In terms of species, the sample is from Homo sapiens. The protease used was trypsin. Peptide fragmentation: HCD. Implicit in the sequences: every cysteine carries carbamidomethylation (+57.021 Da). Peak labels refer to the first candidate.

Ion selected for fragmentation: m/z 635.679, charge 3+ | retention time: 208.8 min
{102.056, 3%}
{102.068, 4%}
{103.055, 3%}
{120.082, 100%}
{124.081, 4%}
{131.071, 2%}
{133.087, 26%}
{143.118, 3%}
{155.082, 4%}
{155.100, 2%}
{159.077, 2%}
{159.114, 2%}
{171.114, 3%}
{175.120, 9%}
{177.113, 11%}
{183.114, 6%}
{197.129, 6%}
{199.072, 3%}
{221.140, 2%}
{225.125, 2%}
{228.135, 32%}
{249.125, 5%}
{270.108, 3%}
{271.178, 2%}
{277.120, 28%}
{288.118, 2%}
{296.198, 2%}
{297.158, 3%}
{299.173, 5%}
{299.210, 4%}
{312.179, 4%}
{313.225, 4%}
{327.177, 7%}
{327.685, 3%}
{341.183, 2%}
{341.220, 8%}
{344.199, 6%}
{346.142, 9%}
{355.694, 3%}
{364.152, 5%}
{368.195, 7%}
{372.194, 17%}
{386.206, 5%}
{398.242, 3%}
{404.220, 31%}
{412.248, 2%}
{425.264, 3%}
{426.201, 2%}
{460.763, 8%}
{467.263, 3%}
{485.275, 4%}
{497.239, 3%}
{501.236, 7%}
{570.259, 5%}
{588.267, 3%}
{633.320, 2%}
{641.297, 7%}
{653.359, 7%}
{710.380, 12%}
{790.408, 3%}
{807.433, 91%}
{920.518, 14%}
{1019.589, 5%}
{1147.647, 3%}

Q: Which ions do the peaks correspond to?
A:
ion	m/z
y1 +R	175.120
y2 +H	312.179
y3 +L	425.264
y5 +PM	653.359
y6 +G	710.380
y6^2	355.694
y7 +P	807.433
y7^2	404.220
y8 +L	920.518
y8^2	460.763
y9 +V	1019.589
y11 +GA	1147.647
b2 +[-17.0265]-QL	225.125
b3 +F	372.194
b4 +E	501.236
b5 +S	588.267
y7-17	790.408
b5-18	570.259
b6-18	641.297
a2	197.129
a3	344.199
internal-AV-28	143.118
internal-PG	155.082
internal-SA	159.077
internal-AV	171.114
internal-AVG	228.135
internal-FE-28	249.125
internal-ESA-18	270.108
internal-FE	277.120
internal-ESA	288.118
internal-AVGA	299.173
internal-GAVL	341.220
internal-FES-18	346.142
internal-FES	364.152
internal-PGPMLH	633.320
imm. E	102.056
imm. F	120.082

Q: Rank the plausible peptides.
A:
  [-17.0265]-QLFESAVGAVLPGPMLHR | 99%